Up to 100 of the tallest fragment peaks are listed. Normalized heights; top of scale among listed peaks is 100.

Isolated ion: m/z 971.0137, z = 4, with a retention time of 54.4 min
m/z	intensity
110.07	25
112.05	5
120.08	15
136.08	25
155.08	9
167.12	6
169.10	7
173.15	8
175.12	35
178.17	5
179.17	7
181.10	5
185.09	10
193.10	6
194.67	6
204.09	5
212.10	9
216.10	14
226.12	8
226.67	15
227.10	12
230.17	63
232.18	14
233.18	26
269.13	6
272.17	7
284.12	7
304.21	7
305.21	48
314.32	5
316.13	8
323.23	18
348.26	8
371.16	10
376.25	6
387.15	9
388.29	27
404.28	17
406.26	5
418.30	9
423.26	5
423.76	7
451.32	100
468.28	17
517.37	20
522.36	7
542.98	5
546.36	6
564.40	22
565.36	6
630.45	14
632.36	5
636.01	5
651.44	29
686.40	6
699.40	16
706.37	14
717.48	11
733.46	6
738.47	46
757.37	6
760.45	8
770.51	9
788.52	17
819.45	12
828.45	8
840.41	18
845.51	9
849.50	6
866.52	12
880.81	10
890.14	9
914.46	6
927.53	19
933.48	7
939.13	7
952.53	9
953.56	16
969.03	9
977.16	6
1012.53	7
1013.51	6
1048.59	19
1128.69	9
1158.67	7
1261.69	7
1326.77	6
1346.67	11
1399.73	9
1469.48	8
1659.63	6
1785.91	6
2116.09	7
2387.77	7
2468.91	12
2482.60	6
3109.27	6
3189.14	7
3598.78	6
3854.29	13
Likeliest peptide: [TMTpro]-YLK[TMTpro]DESGFK[TMTpro]DPSSDWEMSQSSIK[TMTpro] [secure]
Modified residues: a TMTpro tag on the N-terminus, a TMTpro tag on K3, a TMTpro tag on K9 and a TMTpro tag on K23; Calculated mass: 3880.0347 Da; Precursor mass error: -2.3 ppm; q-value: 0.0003; Protein's organism: Homo sapiens; Order not shown by the fragments: L2-D4, E5-D10, P11-D14, E16-M17
Labelled peaks: {"y1": 451.32, "tag ion": 305.21, "y4": 738.47, "y3": 651.44, "immonium Y": 136.08, "y2": 564.40, "b10²⁺": 1048.59, "b1": 468.28, "y6": 953.56, "b10³⁺": 699.40, "immonium F": 120.08, "y5": 866.52, "b4": 1128.69, "b15³⁺": 890.14, "int DPSS": 387.15, "y9": 1399.73, "y5-NH3": 849.50, "b6-H2O": 1326.77}

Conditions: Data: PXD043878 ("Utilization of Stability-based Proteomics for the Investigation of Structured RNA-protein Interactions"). Material from Homo sapiens was analysed. Conditions of this sample: strain: LNCaP; material: nuclear lysate. Digested with trypsin. Setup: Orbitrap Exploris 480, HCD.